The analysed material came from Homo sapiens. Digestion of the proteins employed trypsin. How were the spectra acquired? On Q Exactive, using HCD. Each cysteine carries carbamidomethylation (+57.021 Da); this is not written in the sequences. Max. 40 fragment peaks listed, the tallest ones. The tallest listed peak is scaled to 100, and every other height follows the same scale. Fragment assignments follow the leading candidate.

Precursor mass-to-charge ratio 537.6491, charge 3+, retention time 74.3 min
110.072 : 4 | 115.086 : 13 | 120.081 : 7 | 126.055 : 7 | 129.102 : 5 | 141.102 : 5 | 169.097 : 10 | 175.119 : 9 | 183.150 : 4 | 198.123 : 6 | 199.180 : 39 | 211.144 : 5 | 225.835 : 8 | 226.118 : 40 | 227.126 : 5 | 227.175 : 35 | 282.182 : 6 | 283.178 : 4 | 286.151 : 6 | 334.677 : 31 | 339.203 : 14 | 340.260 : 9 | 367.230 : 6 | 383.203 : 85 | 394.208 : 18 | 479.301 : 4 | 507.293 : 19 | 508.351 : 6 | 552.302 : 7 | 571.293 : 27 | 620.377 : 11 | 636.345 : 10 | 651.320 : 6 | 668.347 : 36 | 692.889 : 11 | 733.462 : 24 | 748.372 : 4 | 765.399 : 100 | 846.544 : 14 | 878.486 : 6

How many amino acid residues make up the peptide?
15 residues long.

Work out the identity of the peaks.
y7 = 765.399; y7++ = 383.203; int. PQ = 226.118; a2 = 199.180; y6 = 668.347; b2 = 227.175; y6++ = 334.677; y5 = 571.293; b7 = 733.462; int. PAPQI = 507.293; int. PAPQ = 394.208; b8 = 846.544; int. PQI = 339.203; y13++ = 692.889; y12++ = 636.345; int. PA = 169.097; b3 = 340.260; y1 = 175.119; y10++ = 552.302; b5 = 508.351; int. PQ-CO = 198.123; int. LPA = 282.182; y5++ = 286.151; y6-NH3 = 651.320; y8 = 878.486; int. LP = 211.144; int. PA-CO = 141.102; y7-NH3 = 748.372; int. LP-CO = 183.150

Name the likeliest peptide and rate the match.
1. LILPAPQIPPPNNAR | high

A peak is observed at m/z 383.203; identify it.
The peak at m/z 383.203 is the ion y7++, which here means the last 7 residues (PPPNNAR), charge 2+.

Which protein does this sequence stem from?
AT-rich interactive domain-containing protein 2 (ARID2, Q68CP9), residues 1077 to 1091.